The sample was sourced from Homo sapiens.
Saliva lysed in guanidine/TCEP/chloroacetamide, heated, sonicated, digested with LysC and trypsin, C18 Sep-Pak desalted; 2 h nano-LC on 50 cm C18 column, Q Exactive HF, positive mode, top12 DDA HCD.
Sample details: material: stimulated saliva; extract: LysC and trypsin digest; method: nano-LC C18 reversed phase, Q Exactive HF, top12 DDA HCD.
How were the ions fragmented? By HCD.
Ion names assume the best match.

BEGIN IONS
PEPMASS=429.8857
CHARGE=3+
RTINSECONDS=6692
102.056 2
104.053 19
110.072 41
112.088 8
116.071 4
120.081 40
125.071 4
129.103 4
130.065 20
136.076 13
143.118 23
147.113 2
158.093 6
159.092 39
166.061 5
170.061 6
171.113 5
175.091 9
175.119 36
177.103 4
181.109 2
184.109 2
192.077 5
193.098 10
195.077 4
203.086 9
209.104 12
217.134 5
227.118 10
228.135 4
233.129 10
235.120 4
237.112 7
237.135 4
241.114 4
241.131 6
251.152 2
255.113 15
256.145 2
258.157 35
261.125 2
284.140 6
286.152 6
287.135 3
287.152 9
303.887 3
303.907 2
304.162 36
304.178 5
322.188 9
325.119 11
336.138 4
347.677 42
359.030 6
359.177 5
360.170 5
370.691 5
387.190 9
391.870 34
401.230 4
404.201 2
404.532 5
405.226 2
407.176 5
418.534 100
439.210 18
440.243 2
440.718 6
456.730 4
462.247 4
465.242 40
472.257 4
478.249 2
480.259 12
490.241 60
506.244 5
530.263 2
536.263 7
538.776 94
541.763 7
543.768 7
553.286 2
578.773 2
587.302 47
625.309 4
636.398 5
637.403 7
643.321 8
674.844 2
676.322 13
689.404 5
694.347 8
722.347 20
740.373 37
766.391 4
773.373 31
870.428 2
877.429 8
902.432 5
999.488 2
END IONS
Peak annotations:
mz,ion
102.056,imm E
112.088,imm R-NH3
120.081,imm F
158.093,y1-NH3
159.092,imm W
175.119,y1
184.109,a2
195.077,b2-NH3
237.112,y3-NH3++
286.152,y2-H2O
287.135,y2-NH3
304.162,y2
387.190,y5++
391.870,y8+++
401.230,internal-PFR
440.243,internal-RPW
456.730,y6-NH3++
465.242,y6++
490.241,y3
530.263,y7-NH3++
538.776,y7++
587.302,y8++
676.322,y4
773.373,y5
Peptide: NPFRPWWER - 0.99
Formula: C62H82N18O13
Intensity explained: 42%
Bonds covered: 8 of 8
Order not fixed by the main ion series: none